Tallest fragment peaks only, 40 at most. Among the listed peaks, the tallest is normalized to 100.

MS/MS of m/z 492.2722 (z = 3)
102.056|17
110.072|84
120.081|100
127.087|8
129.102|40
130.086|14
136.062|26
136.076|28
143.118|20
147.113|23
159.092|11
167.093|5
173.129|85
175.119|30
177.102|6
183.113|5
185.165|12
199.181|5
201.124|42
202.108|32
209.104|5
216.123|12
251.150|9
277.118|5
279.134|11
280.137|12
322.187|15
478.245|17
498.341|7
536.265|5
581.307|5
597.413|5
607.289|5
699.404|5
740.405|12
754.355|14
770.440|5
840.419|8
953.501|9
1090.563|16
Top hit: SLLAHLQEEHGLK - 0.99
Modifications: none
Elemental formula: C65H107N19O20
Intensity explained: 47%
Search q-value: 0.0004
Protein's organism: Mus musculus
Observed mass: 1473.795 Da
Residues whose order the peaks leave open: S1-L2, Q7-L12
Explained peaks:
immonium E: 102.056
immonium H: 110.072
y1-H2O: 129.102
y1-NH3: 130.086
y1: 147.113
a2: 173.129
b2-H2O: 183.113
b2: 201.124
int LAH: 322.187
y10(2+): 581.307
y7: 840.419
y8: 953.501
y9: 1090.563

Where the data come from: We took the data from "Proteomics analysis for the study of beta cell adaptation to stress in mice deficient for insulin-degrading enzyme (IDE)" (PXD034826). Derived from Mus musculus. Digestion protease: trypsin. Measured on timsTOF. Fragment peaks have been charge-reduced to 1+ wherever their charge could be determined.